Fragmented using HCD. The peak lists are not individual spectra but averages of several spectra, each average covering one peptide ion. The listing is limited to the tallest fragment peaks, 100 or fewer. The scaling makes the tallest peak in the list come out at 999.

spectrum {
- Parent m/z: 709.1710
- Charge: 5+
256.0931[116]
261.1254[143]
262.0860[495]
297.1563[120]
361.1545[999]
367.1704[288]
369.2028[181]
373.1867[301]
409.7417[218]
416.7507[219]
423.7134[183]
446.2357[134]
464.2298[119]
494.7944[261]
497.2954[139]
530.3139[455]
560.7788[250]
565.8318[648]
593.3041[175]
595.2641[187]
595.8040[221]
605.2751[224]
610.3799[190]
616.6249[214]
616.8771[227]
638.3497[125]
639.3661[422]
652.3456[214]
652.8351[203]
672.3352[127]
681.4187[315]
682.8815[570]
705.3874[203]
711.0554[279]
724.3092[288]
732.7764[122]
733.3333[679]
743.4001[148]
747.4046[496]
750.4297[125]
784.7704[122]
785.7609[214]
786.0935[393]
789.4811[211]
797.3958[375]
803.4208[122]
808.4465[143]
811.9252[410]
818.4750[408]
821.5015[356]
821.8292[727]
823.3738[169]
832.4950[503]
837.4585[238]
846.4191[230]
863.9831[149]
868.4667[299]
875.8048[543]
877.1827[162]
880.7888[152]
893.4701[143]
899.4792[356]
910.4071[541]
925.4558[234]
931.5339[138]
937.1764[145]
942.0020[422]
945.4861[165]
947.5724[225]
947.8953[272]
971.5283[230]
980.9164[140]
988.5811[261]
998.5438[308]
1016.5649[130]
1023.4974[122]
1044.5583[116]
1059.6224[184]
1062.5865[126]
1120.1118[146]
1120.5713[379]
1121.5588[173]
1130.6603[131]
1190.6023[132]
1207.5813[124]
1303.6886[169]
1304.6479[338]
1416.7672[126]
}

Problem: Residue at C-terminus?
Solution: R = arginine.

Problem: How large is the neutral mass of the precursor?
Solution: By the relation M = (m/z − 1.00728) × 5, M is 3540.819 Da.

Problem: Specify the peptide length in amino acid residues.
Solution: Length: 32 residues.

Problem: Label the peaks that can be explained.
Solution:
y3 369.2028
y4 497.2954
y5 610.3799
y6 681.4187
y7 818.4750
y7++ 409.7417
y9 988.5811
y9++ 494.7944
y10 1059.6224
y10++ 530.3139
y11 1130.6603
y11++ 565.8318
y12++ 639.3661
y13++ 682.8815
y14++ 747.4046
y15++ 811.9252
y16++ 868.4667
y17++ 942.0020
y18++ 998.5438
y19++ 1062.5865
y20++ 1120.1118
y21+++ 784.7704
y22+++ 808.4465
y23+++ 837.4585
y24+++ 875.8048
y25+++ 899.4792
y26+++ 937.1764
b2 262.0860
b3 361.1545
b5 605.2751
b6 733.3333
b7 846.4191
b3-CH4SO 297.1563
int. PFQ 373.1867
int. PFQLAD 672.3352

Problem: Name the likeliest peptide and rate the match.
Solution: M[Oxidation]NVPFQLADSALDKLFLEESFAAGLHALKGHR
Confidence: 0.99

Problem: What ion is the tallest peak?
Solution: Ion: b3. m/z: 361.1545. Corresponds to the first 3 residues (MNV), charge 1+.

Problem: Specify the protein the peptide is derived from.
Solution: Phosphoserine aminotransferase (serC, P23721), residues 298 to 329.

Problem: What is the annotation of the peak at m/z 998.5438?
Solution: m/z 998.5438 is identified as y18++, representing the last 18 residues (LFLEESFAAGLHALKGHR), charge 2+.